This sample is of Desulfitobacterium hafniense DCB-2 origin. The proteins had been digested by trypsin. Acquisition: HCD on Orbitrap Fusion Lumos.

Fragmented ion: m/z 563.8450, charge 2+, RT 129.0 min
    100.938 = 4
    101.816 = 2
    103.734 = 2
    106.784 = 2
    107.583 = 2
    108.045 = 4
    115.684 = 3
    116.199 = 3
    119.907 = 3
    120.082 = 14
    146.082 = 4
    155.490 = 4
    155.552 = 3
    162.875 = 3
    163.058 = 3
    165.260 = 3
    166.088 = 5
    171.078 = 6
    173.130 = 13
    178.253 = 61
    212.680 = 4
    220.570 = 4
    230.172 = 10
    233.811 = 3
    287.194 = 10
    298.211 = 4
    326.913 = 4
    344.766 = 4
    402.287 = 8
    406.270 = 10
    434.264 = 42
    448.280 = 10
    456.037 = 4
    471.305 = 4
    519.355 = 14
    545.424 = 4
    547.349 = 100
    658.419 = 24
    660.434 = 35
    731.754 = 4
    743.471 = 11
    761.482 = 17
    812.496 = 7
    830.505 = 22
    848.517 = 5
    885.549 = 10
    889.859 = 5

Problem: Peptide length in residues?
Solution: A total of 8 residues.

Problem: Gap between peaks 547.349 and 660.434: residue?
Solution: Observed difference: 113.085. Matching residue: leucine or isoleucine (L/I). Residue mass: 113.084.

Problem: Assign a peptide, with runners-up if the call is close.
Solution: (+229.16)-GFIITSIF (almost certain)

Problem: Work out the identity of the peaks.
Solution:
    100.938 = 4 unknown
    101.816 = 2 unknown
    103.734 = 2 unknown
    106.784 = 2 unknown
    107.583 = 2 unknown
    108.045 = 4 unknown
    115.684 = 3 unknown
    116.199 = 3 unknown
    119.907 = 3 unknown
    120.082 = 14 imm. F
    146.082 = 4 unknown
    155.490 = 4 unknown
    155.552 = 3 unknown
    162.875 = 3 unknown
    163.058 = 3 unknown
    165.260 = 3 unknown
    166.088 = 5 y1
    171.078 = 6 unknown
    173.130 = 13 unknown
    178.253 = 61 unknown
    212.680 = 4 unknown
    220.570 = 4 unknown
    230.172 = 10 whole tag
    233.811 = 3 unknown
    287.194 = 10 b1
    298.211 = 4 unknown
    326.913 = 4 unknown
    344.766 = 4 unknown
    402.287 = 8 unknown
    406.270 = 10 a2
    434.264 = 42 b2
    448.280 = 10 unknown
    456.037 = 4 unknown
    471.305 = 4 unknown
    519.355 = 14 a3
    545.424 = 4 unknown
    547.349 = 100 b3
    658.419 = 24 unknown
    660.434 = 35 b4
    731.754 = 4 unknown
    743.471 = 11 b5-H2O
    761.482 = 17 b5
    812.496 = 7 unknown
    830.505 = 22 b6-H2O
    848.517 = 5 b6
    885.549 = 10 unknown
    889.859 = 5 unknown

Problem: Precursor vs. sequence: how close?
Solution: From the calculated m/z, 563.8391, an error of +10.4 ppm follows.